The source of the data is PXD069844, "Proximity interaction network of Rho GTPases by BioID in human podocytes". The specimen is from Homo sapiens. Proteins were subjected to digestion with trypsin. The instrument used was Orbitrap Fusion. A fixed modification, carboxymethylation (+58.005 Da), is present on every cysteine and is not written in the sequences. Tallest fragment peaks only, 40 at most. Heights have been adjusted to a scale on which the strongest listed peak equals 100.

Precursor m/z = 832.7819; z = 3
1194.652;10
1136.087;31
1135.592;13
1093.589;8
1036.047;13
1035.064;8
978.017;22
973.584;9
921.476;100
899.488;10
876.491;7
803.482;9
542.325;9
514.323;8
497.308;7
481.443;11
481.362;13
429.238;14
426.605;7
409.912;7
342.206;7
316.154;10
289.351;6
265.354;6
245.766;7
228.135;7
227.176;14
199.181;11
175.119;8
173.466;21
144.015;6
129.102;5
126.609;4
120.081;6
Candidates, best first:
1. ILSDLLPFCRPGPEGQLAATALR	60%
2. something unlisted	40%
Observed mass: 2495.324 Da
Peak assignments: 175.12 [y1 +R]; 921.48 [y17 2+]; 978.02 [y18 2+ +L]; 1135.59 [y21 2+ +SDL]; 227.18 [b2 +IL]; 429.24 [b4 +SD]; 542.33 [b5 +L]; 199.18 [a2]; 514.32 [a5]; 316.15 [int. LSD]; 342.21 [int. DLL]; 120.08 [imm(F)]; 1136.09 [y21 2+ iso1]